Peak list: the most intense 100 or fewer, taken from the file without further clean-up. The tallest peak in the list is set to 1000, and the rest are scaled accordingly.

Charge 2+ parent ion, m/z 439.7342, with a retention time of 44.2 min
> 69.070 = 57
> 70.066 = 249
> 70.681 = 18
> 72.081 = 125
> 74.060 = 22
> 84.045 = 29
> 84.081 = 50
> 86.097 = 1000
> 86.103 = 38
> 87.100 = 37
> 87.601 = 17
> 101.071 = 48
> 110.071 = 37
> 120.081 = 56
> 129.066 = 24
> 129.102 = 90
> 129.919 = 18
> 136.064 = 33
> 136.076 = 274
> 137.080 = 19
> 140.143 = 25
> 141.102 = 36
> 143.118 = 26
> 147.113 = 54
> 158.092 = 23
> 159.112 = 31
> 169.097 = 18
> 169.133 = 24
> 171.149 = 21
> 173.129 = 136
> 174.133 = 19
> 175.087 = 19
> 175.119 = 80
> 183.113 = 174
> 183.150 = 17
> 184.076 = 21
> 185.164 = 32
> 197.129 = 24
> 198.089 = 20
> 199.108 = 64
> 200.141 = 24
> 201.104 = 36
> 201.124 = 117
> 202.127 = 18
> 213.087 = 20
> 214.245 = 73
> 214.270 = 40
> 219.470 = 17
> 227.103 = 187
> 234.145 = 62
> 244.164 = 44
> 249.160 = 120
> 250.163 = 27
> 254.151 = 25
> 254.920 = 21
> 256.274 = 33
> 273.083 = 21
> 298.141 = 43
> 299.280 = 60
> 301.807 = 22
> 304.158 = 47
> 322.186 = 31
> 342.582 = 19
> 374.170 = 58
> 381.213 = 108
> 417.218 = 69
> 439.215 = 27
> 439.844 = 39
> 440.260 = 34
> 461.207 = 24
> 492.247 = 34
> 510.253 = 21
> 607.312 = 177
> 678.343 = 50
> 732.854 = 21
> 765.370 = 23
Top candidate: ISAPEFSK
Confidence in the match: 0.99
Elemental formula: C40H63N9O13; Precursor mass error: -0.8 ppm; Cleavages seen: 7 of 7; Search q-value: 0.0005; Species: Mus musculus; Precursor neutral mass: 877.454 Da; Order not fixed by the main ion series: none
Peak assignments:
147.113	y1 +K
234.145	y2 +S
381.213	y3 +F
510.253	y4 +E
607.312	y5 +P
304.158	y5^2
678.343	y6 +A
765.370	y7 +S
201.124	b2 +IS
129.102	y1-18
492.247	y4-18
183.113	b2-18
254.151	b3-18
173.129	a2
244.164	a3
141.102	internal-AP-28
169.097	internal-AP
199.108	internal-PE-28
227.103	internal-PE
298.141	internal-APE
374.170	internal-PEF
70.066	immonium P
84.045	immonium E-18
84.081	immonium K-17
86.097	immonium L/I
120.081	immonium F
87.100	immonium L/I 13C
174.133	a2 13C
202.127	b2 13C

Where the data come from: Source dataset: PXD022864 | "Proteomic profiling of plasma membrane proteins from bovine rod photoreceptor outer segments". The study covers Bos taurus and Mus musculus. Recorded for this sample: material: retina serial section; section number: 1. Digestion: trypsin. These are HCD spectra acquired on Q Exactive HF.